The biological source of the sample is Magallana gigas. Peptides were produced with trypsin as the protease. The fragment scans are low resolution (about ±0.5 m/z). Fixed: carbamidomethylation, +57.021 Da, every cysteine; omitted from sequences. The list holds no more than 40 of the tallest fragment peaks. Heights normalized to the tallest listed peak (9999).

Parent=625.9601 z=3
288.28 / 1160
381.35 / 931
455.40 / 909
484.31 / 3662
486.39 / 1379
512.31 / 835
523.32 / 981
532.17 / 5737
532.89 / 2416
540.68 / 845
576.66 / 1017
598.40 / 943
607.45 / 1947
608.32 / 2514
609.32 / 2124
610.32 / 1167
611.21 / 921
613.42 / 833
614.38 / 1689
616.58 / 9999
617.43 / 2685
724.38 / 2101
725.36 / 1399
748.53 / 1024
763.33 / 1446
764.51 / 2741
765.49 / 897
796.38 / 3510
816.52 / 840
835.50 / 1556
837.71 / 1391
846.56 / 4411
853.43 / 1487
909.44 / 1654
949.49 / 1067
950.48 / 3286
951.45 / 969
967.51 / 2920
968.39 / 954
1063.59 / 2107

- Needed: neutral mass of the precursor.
  1874.858 Da, which is the difference m/z − 1.00728 multiplied by 3.

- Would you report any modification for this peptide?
  No modifications to list.

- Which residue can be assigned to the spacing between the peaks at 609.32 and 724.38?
  Subtraction gives 115.06, which matches the residue mass of aspartate (D) (115.03).

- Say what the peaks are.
  381.35 is y3; 609.32 is y5; 724.38 is y6; 853.43 is y7; 967.51 is y8; 484.31 is y8(2+); 540.68 is y9(2+); 846.56 is y14(2+); 796.38 is b7; 909.44 is b8; 455.40 is b8(2+); 512.31 is b9(2+); 748.53 is b13(2+); 949.49 is y8-H2O; 950.48 is y8-NH3; 576.66 is b10(2+) or y10(2+); 951.45 is y8-NH3 13C; 968.39 is y8 13C

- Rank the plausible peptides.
  1. ALYDFDAINEDDLSFK [99%]

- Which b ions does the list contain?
  b7, b8, b9 and b13.

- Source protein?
  Tyrosine-protein kinase (A0A8W8KK71), residues 57 to 72; the same sequence is also encoded elsewhere (other genes: 3).